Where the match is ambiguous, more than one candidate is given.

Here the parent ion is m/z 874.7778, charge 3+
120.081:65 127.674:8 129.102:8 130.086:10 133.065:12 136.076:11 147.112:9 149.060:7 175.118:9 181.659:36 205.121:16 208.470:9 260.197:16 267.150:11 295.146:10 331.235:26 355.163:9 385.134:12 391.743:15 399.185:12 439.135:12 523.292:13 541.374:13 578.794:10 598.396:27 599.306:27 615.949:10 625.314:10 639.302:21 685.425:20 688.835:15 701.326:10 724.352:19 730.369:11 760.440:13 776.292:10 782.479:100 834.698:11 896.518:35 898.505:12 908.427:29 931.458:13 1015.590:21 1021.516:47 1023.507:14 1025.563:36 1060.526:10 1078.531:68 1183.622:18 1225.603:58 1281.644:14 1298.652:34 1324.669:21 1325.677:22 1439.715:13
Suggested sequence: FFDNRDLLGFVDGTENPSGPIAIK (99%)
Intensity explained: 66%
Cleavages seen: 16 of 23
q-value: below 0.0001
Protein match: Dye-decolorizing peroxidase (dyp, I6Y4U9)
Position in protein: 138-161
Stretches of unproven order: D3-L7, G13-T14, P20-I21
Peak assignments: 147.112 -> y1, 260.197 -> y2, 331.235 -> y3, 541.374 -> y5, 598.396 -> y6, 685.425 -> y7, 782.479 -> y8, 391.743 -> y8^2, 896.518 -> y9, 1025.563 -> y10, 1183.622 -> y12, 1298.652 -> y13, 295.146 -> b2, 908.427 -> b7, 1021.516 -> b8, 1078.531 -> b9, 1225.603 -> b10, 1324.669 -> b11, 1439.715 -> b12, 129.102 -> y1-H2O, 130.086 -> y1-NH3, 1281.644 -> y13-NH3, 1060.526 -> b9-H2O, 267.150 -> a2, 523.292 -> int PSGPIA, 120.081 -> immonium F, 1325.677 -> b11+i

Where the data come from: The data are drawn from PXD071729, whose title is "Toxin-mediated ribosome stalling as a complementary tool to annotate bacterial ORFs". organism=Mycobacterium tuberculosis H37Rv. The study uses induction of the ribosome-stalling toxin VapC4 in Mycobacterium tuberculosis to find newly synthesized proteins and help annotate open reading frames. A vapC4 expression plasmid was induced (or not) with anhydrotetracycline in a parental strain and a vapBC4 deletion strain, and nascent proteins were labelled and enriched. The digestion used trypsin. The instrument used was Orbitrap Eclipse.